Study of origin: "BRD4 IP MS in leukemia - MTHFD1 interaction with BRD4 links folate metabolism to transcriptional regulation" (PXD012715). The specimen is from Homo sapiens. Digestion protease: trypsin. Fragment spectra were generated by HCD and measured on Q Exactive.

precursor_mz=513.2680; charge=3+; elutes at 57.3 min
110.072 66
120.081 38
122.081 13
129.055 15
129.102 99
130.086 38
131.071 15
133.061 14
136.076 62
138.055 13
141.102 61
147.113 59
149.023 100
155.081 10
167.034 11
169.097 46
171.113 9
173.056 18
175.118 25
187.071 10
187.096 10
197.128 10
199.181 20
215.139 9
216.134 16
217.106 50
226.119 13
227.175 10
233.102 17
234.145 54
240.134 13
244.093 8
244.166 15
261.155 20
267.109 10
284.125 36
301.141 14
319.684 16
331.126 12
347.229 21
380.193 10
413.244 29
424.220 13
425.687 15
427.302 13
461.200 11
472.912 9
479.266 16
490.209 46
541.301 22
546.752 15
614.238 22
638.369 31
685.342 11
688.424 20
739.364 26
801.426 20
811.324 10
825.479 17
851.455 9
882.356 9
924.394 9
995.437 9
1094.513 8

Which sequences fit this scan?
- PADSQDVHELVLSK (very high)

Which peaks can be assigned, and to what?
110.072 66 imm. H
120.081 38 unknown
122.081 13 unknown
129.055 15 unknown
129.102 99 y1-H2O
130.086 38 y1-NH3
131.071 15 unknown
133.061 14 unknown
136.076 62 unknown
138.055 13 unknown
141.102 61 a2
147.113 59 y1
149.023 100 unknown
155.081 10 unknown
167.034 11 unknown
169.097 46 b2
171.113 9 unknown
173.056 18 unknown
175.118 25 unknown
187.071 10 unknown
187.096 10 unknown
197.128 10 unknown
199.181 20 unknown
215.139 9 y4-NH3++
216.134 16 y2-H2O
217.106 50 unknown
226.119 13 unknown
227.175 10 unknown
233.102 17 unknown
234.145 54 y2
240.134 13 unknown
244.093 8 unknown
244.166 15 unknown
261.155 20 unknown
267.109 10 unknown
284.125 36 b3
301.141 14 unknown
319.684 16 unknown
331.126 12 int DSQ
347.229 21 y3
380.193 10 int HEL
413.244 29 y7++
424.220 13 unknown
425.687 15 b8++
427.302 13 unknown
461.200 11 unknown
472.912 9 unknown
479.266 16 unknown
490.209 46 b9++
541.301 22 unknown
546.752 15 b10++
614.238 22 b6
638.369 31 unknown
685.342 11 unknown
688.424 20 y6
739.364 26 unknown
801.426 20 unknown
811.324 10 unknown
825.479 17 y7
851.455 9 unknown
882.356 9 unknown
924.394 9 unknown
995.437 9 unknown
1094.513 8 unknown

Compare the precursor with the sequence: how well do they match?
Calculation gives m/z 513.2667, hence an error of +2.5 ppm.

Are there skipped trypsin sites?
No, none.

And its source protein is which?
Structural maintenance of chromosomes flexible hinge domain-containing protein 1 (SMCHD1, A6NHR9), residues 256 to 269.

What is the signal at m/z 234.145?
The m/z 234.145 peak is y2, meaning the last 2 residues (SK), charge 1+.